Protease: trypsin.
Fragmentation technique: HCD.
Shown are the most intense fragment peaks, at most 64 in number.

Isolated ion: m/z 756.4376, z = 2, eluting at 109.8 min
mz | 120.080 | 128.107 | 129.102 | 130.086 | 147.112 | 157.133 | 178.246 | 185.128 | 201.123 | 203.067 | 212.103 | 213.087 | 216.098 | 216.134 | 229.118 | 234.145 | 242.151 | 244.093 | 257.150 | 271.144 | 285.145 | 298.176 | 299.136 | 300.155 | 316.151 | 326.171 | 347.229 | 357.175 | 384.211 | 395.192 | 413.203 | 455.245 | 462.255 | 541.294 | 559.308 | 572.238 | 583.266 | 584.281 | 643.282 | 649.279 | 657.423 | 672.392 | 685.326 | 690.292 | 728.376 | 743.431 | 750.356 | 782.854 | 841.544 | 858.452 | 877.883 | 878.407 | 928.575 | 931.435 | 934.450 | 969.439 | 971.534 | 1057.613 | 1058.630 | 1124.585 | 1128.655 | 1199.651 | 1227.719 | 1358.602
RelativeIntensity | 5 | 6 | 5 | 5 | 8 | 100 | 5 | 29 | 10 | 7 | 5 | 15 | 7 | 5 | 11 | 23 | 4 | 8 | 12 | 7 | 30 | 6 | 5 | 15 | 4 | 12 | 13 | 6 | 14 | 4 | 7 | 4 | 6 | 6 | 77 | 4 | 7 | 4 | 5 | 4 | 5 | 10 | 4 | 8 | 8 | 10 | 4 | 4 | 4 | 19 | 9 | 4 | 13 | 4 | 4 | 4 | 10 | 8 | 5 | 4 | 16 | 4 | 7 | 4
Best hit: [Acetyl]-LEVAESAIINVLAK (prob. 85%)
PTMs: acetylation on the N-terminus
Chemical formula: C68H118N16O22
Calculated mass: 1510.8607 Da
Matched intensity: 24%
Cleavages seen: 7 of 13
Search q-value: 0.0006
Residues whose order the peaks leave open: L1-E2, A7-I8, I9-A13
Annotation:
147.112  y1
657.423  y6
841.544  y8
928.575  y9
1057.613  y10
1128.655  y11
1227.719  y12
285.145  b2
384.211  b3
455.245  b4
584.281  b5
129.102  y1-18
130.086  y1-17
201.123  y2-17
128.107  a1
257.150  a2
300.155  EVA internal